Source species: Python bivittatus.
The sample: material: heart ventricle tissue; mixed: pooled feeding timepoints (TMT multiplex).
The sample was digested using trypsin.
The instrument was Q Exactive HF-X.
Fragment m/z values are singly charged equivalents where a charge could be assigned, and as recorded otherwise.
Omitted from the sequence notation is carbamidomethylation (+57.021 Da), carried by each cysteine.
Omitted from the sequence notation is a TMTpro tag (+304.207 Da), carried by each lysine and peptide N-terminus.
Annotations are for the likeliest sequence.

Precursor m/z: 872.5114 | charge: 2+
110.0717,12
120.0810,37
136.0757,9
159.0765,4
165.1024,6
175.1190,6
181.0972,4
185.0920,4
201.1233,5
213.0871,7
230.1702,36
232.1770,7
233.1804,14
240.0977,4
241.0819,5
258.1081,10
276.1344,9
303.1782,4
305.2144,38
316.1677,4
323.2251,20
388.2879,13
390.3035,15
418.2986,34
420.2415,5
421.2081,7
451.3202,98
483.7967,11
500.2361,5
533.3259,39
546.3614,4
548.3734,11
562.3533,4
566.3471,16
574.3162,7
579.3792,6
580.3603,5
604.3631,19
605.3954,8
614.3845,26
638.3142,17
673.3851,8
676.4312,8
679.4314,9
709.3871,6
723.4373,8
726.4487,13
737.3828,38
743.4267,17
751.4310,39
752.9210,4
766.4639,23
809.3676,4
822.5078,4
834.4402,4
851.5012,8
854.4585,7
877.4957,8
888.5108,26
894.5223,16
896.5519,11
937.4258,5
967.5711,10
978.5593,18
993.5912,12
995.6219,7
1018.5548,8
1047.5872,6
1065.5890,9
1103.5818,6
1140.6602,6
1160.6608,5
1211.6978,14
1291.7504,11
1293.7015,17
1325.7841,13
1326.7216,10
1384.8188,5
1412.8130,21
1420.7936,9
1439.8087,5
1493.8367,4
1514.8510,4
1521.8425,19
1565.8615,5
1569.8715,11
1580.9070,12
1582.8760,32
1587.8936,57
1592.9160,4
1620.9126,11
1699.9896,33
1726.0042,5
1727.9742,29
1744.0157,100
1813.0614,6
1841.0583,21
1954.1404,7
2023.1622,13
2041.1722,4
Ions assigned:
* 120.08 = imm. F
* 305.21 = cleaved tag
* 390.30 = a1
* 418.30 = b1
* 451.32 = y1
* 533.33 = b2
* 566.35 = y2
* 604.36 = b3
* 679.43 = y3
* 723.44 = a4
* 751.43 = b4
* 766.46 = y4
* 877.50 = y5-NH3
* 894.52 = y5
* 978.56 = b6
* 993.59 = y6
* 1047.59 = b7-H2O
* 1065.59 = b7
* 1140.66 = y7
* 1160.66 = b8-H2O
* 1211.70 = y8
* 1293.70 = b9
* 1326.72 = y9
* 1744.02 = prec
Putative peptide: IDAFVQSLDK, probability 0.99
Modified residues: only the fixed ones
Formula: C67[13C]14H132N14[15N]4O23
Explained intensity: 42%
Backbone bonds with an ion: 9 of 9
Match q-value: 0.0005
Protein match: O-phosphoseryl-tRNA(Sec) selenium transferase (SEPSECS, A0A9F2R7H2)
Protein positions: 275-284
Measured neutral mass: 1743.008 Da